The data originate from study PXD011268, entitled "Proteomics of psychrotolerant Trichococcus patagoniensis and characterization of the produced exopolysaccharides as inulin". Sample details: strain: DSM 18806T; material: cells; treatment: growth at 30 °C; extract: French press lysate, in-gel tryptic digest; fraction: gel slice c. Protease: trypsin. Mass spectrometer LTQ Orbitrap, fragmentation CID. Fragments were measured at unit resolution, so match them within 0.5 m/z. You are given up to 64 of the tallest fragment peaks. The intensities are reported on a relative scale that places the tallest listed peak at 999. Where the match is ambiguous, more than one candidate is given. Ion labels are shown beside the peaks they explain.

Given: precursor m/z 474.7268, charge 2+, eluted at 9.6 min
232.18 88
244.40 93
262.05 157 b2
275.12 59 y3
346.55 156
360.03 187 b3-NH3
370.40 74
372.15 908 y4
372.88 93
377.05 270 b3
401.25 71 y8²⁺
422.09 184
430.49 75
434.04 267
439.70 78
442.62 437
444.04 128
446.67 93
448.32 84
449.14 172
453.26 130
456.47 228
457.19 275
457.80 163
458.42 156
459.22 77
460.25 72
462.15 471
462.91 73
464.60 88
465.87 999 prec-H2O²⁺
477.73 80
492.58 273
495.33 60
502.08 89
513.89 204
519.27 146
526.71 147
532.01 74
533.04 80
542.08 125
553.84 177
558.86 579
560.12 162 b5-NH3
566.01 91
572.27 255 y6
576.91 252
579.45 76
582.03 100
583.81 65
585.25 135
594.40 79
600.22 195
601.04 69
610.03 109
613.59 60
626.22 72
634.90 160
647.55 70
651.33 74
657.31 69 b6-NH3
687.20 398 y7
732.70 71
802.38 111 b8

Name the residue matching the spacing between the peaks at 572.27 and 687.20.
The gap is 114.93, which matches aspartate (D), residue mass 115.03.

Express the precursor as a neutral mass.
That works out to 947.439 Da: (m/z − 1.00728) × 2.

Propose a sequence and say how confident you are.
M[Oxidation]NDTVPGAK
Confidence: high, 99%